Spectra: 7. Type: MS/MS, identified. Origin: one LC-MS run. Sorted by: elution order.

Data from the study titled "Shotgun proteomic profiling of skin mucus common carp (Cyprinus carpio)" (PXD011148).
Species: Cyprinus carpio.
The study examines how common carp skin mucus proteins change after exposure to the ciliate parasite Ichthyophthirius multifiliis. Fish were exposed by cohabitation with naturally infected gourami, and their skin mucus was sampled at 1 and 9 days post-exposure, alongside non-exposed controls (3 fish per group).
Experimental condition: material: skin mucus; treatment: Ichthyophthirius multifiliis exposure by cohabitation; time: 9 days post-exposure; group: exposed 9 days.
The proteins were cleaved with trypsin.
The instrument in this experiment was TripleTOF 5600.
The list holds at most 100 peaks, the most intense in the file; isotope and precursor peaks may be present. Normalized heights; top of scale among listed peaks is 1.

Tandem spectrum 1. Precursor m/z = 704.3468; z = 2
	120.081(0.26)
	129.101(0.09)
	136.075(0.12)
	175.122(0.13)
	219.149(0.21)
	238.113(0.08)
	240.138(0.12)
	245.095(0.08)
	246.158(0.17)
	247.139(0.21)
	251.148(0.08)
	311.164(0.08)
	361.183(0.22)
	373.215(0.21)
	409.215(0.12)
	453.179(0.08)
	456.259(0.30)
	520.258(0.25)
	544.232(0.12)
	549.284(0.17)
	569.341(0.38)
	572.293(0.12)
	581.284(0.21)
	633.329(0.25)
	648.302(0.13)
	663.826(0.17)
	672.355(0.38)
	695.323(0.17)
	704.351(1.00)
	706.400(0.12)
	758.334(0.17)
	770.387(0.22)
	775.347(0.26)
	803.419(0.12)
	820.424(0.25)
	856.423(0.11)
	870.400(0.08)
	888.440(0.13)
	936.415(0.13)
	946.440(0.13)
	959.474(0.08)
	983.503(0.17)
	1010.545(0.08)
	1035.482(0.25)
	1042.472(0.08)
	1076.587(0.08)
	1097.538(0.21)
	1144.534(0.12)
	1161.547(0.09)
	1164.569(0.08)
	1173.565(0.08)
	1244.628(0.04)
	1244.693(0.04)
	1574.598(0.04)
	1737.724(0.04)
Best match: VFNYNHLM(+15.99)PTR
Assignment confidence: confident, 99%
Mods: oxidation on M8
Formula: C63H94N18O17S
Explained intensity: 48%
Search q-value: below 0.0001
Fragment annotation: y1 +R (175.122); y3 +PT (373.215); y4 +M(+15.99) (520.258); y5 +L (633.329); y6 +H (770.387); y9 +NYN (1161.547); y9^2+ (581.284); b2 +VF (247.139); b3 +N (361.183); b6 +YNH (775.347); b7 +L (888.440); b8 +M(+15.99) (1035.482); y5-CH4SO (569.341); y6-CH4SO (706.400); y8-CH4SO (983.503); y9-CH4SO (1097.538); y9-NH3 (1144.534); b6-NH3 (758.334); a2 (219.149); internal-M(+15.99)P (245.095); internal-HL (251.148); imm. F (120.081); imm. Y (136.075)

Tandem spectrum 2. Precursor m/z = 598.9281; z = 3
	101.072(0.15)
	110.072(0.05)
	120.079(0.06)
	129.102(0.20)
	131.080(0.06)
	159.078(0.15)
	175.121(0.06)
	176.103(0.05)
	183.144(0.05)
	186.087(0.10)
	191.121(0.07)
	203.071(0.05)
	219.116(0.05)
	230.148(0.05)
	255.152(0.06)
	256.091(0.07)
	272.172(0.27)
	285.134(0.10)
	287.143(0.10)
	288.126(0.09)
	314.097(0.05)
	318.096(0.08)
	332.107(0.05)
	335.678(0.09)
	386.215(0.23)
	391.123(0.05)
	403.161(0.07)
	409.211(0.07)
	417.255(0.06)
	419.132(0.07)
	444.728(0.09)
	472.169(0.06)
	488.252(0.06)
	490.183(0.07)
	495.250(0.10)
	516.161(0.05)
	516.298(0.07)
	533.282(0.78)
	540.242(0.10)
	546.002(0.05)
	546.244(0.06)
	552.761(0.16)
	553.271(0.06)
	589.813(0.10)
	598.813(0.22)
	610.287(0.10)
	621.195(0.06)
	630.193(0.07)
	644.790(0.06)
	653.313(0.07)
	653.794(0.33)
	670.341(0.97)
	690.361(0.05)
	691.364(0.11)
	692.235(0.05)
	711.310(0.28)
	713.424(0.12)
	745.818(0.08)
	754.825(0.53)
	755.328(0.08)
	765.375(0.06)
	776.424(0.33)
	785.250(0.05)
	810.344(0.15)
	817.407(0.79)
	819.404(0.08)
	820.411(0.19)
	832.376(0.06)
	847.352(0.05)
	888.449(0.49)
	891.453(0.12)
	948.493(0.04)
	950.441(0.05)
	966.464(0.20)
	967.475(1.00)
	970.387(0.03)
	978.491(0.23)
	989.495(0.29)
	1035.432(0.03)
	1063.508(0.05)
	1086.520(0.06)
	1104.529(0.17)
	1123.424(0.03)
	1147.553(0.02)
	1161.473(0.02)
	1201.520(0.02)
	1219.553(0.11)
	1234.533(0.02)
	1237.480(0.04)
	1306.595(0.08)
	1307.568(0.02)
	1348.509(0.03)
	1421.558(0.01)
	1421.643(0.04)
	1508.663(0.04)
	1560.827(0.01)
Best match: TGQSDSDDTAFHFNPR
Assignment confidence: confident, 99%
Mods: none
Formula: C75H107N23O29
Explained intensity: 60%
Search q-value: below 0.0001
Fragment annotation: y1 +R (175.121); y2 +P (272.172); y3 +N (386.215); y4 +F (533.282); y5 +H (670.341); y5^2+ (335.678); y6 +F (817.407); y6^2+ (409.211); y7 +A (888.449); y7^2+ (444.728); y8 +T (989.495); y8^2+ (495.250); y9 +D (1104.529); y9^2+ (552.761); y10 +D (1219.553); y10^2+ (610.287); y11 +S (1306.595); y11^2+ (653.794); y12^2+ +D (711.310); y13 +S (1508.663); y13^2+ (754.825); y15^2+ +GQ (847.352); b2 +TG (159.078); y5-NH3 (653.313); y9-H2O (1086.520); y10-H2O (1201.520); y11-H2O^2+ (644.790); y13-H2O^2+ (745.818); y14-NH3^2+ (810.344); b5-NH3 (472.169); a2 (131.080); internal-GQ (186.087); internal-FH (285.134); internal-DDT-H2O (314.097); internal-DSD (318.096); internal-DDT (332.107); internal-FHFN (546.244); imm. Q (101.072); imm. H (110.072); imm. F (120.079); y13^2+ iso1 (755.328)

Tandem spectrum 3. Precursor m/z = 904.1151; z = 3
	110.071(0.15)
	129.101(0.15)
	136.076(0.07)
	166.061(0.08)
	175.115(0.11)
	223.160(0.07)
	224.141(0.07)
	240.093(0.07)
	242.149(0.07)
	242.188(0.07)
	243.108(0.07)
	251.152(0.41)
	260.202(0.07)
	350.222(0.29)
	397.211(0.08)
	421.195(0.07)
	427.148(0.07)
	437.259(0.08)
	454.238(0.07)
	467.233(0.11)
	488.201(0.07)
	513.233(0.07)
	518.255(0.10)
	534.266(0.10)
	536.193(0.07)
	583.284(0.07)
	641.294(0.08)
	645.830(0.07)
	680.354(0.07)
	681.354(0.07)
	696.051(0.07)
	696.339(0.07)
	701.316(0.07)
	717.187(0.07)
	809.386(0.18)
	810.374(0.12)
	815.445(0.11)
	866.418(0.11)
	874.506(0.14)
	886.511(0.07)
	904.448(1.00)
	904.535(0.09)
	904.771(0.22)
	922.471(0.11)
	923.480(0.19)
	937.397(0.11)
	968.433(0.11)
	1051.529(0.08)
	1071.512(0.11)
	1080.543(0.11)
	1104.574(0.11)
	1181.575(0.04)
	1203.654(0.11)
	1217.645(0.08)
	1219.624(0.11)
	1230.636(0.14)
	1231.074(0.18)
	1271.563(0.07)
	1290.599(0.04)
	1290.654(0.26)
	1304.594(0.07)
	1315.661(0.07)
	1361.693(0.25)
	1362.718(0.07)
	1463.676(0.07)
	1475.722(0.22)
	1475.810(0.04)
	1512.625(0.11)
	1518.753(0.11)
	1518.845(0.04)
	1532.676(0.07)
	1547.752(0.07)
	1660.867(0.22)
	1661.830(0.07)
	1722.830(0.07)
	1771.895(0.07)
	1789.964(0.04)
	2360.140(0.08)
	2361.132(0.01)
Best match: IHVSDQELQNANASVDDSRLEELK
Assignment confidence: fairly confident, 90%
Mods: none
Formula: C112H184N34O44
Explained intensity: 34%
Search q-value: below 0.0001
Fragment annotation: y2 +LK (260.202); y7 (874.506); y9 +DD (1104.574); y10 +V (1203.654); y11 +S (1290.654); y11^2+ (645.830); y12 +A (1361.693); y12^2+ (681.354); y13 +N (1475.722); b2 +IH (251.152); b3 +V (350.222); b4 +S (437.259); b6 +DQ (680.354); b7 +E (809.386); b8 +L (922.471); y2-H2O (242.188); y16-NH3 (1771.895); y19-NH3^2+ (1071.512); y23-NH3^2+ (1290.599); b5-H2O (534.266); a2 (223.160); imm. H (110.071)

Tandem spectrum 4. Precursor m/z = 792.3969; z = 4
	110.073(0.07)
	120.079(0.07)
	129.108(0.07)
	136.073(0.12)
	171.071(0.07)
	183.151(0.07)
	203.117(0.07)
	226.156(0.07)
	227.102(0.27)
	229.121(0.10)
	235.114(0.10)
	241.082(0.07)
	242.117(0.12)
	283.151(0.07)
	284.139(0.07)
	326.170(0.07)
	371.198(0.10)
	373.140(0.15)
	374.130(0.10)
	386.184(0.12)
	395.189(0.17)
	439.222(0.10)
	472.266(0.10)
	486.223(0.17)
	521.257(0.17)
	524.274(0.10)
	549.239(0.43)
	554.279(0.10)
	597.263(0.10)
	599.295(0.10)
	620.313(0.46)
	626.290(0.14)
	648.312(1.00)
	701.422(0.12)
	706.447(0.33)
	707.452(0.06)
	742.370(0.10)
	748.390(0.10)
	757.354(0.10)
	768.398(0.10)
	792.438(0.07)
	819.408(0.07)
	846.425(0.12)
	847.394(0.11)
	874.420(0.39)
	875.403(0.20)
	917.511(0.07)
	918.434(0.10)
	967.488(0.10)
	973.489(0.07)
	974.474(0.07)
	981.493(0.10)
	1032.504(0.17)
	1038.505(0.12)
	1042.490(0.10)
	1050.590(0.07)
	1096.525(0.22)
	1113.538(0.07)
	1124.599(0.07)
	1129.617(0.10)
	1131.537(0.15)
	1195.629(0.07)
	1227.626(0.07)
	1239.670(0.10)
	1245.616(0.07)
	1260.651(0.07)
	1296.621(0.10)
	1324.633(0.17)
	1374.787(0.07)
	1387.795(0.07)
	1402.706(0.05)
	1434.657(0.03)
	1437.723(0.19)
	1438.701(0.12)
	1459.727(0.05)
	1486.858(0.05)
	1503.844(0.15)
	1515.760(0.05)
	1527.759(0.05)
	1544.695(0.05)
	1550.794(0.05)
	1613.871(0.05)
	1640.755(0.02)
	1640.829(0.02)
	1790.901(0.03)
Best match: RDNYVPEVSALDQEIIEVDTDTKEM(+15.99)LK
Assignment confidence: fairly confident, 90%
Mods: oxidation on M25
Formula: C135H220N34O51S
Explained intensity: 41%
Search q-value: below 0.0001
Fragment annotation: y8 (981.493); y9 +D (1096.525); y11 +EV (1324.633); y12 +I (1437.723); y13 +I (1550.794); b3 +RDN (386.184); b4 +Y (549.239); b5 +V (648.312); b7 +PE (874.420); b8 +V (973.489); b10 +SA (1131.537); y6-CH4SO (701.422); y6-NH3 (748.390); y15-NH3 (1790.901); b9-H2O (1042.490); b10-H2O (1113.538); b11-NH3 (1227.626); a5 (620.313); internal-VPE (326.170); internal-DQE (373.140); internal-LDQE (486.223)

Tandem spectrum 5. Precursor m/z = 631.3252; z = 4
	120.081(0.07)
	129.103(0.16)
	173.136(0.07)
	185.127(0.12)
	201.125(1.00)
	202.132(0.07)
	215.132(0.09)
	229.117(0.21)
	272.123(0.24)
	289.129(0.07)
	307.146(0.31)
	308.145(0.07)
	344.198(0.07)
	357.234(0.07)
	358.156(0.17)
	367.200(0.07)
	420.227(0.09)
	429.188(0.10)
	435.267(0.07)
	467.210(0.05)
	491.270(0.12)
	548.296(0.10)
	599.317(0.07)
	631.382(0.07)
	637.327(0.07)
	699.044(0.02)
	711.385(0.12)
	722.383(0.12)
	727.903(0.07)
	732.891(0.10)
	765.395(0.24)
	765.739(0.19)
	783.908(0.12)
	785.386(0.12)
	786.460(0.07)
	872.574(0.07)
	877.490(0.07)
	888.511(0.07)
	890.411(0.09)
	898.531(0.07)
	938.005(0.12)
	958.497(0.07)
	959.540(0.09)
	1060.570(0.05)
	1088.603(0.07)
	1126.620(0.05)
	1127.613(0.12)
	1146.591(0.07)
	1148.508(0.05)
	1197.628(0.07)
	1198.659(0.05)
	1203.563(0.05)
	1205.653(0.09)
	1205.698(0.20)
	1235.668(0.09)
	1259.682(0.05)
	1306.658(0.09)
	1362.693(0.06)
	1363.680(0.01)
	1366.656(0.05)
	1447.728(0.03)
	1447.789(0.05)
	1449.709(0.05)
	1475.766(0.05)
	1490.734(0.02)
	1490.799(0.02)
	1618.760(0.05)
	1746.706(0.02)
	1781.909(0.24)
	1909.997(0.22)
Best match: DLEAAIKSETSGDFRNALLALC(+57.02)K
Assignment confidence: fairly confident, 90%
Mods: carbamidomethylation on C22
Formula: C108H180N30O37S
Explained intensity: 50%
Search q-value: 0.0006
Fragment annotation: y2 +C(+57.02)K (307.146); y3 +L (420.227); y4 +A (491.270); y10 (1205.698); y13^2+ +SGD (732.891); y16 +SET (1781.909); y17 +K (1909.997); y17^3+ (637.327); y20^3+ +AAI (722.383); y21^3+ +E (765.395); b2 +DL (229.117); b3 +E (358.156); y1-H2O (129.103); y13-NH3 (1447.728); a2 (201.125); internal-AI (185.127); internal-EAA (272.123); imm. F (120.081)

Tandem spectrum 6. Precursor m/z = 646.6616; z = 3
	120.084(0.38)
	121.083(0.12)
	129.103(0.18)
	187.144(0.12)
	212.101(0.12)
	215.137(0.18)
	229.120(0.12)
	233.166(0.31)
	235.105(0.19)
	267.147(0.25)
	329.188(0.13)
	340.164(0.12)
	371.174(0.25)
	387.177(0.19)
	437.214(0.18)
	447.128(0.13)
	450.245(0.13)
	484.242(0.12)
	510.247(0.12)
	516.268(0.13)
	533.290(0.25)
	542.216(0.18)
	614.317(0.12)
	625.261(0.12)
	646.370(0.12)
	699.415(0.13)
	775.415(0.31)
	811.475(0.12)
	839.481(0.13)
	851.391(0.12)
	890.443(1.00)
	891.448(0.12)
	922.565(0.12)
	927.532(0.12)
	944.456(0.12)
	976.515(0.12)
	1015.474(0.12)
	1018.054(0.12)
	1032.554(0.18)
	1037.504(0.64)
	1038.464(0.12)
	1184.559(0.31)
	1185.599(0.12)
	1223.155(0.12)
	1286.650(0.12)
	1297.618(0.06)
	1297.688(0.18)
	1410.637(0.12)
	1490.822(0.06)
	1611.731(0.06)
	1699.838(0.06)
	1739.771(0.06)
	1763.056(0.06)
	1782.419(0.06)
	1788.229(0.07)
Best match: QAAPC(+57.02)ILFFDELDSIAK
Assignment confidence: fairly confident, 90%
Mods: carbamidomethylation on C5
Formula: C88H136N20O27S
Explained intensity: 40%
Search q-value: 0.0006
Fragment annotation: y5 (533.290); y5^2+ (267.147); y7 +EL (775.415); y8 +D (890.443); y9 +F (1037.504); y10 +F (1184.559); y1-H2O (129.103); y5-NH3 (516.268); y8-NH3^2+ (437.214); y9-H2O^2+ (510.247); internal-PC(+57.02)I (371.174); y8 iso1 (891.448)

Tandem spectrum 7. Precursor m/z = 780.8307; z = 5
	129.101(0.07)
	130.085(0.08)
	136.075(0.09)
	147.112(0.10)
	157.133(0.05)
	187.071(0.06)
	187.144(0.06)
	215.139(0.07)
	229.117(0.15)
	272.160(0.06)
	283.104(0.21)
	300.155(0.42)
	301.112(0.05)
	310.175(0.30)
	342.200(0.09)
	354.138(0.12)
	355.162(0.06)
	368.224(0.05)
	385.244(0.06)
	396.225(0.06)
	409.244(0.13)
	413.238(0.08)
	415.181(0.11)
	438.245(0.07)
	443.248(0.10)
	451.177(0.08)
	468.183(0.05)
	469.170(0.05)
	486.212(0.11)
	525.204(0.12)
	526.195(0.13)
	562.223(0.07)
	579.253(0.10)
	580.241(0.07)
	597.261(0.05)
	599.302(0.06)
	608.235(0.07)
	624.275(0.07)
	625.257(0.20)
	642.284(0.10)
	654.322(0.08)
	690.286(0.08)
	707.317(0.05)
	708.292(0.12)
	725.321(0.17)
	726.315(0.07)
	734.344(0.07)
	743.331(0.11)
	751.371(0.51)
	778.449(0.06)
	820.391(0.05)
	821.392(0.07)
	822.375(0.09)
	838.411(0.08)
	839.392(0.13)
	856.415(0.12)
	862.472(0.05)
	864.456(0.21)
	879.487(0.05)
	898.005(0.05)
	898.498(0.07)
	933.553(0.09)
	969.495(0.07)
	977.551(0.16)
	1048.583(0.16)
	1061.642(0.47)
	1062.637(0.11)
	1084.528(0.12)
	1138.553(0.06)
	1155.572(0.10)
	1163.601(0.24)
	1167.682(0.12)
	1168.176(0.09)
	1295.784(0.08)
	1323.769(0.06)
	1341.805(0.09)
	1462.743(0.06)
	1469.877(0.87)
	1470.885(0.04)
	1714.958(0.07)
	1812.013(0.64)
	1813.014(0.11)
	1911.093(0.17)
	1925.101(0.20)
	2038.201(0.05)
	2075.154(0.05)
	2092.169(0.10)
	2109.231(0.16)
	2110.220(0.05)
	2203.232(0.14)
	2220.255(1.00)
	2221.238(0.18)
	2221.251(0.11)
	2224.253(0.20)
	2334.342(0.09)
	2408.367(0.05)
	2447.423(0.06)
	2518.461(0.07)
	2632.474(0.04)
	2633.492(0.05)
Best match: EGNANGVTLLDALDAILPPSRPTDKPLRLPLQDVYK
Assignment confidence: confident, 99%
Mods: none
Formula: C174H287N47O54
Explained intensity: 52%
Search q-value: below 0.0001
Fragment annotation: y1 +K (147.112); y2 +Y (310.175); y3 +V (409.244); y7 (862.472); y11 (1341.805); y12 +K (1469.877); y19 (2220.255); y20^3+ +L (778.449); y23 +DAI (2632.474); b2 +EG (187.071); b3 +N (301.112); b7 (642.284); b8 +T (743.331); b9 +L (856.415); b10 +L (969.495); b11 +D (1084.528); b12 +A (1155.572); y1-H2O (129.101); y1-NH3 (130.085); y11-H2O (1323.769); y19-NH3 (2203.232); b3-H2O (283.104); b4-H2O (354.138); b5-H2O (468.183); b5-NH3 (469.170); b6-H2O (525.204); b6-NH3 (526.195); b7-H2O (624.275); b7-NH3 (625.257); b8-H2O (725.321); b8-NH3 (726.315); b9-H2O (838.411); b9-NH3 (839.392); b12-NH3 (1138.553); internal-TL-CO (187.144); internal-TL (215.139); internal-LD (229.117); internal-LDA (300.155); internal-LLD (342.200); internal-LLDA (413.238); internal-DALD (415.181); internal-PPSR (438.245); internal-TLLD (443.248); internal-PSRPTD (654.322); imm. Y (136.075); y12 iso1 (1470.885); y19 iso1 (2221.251); y23 iso1 (2633.492)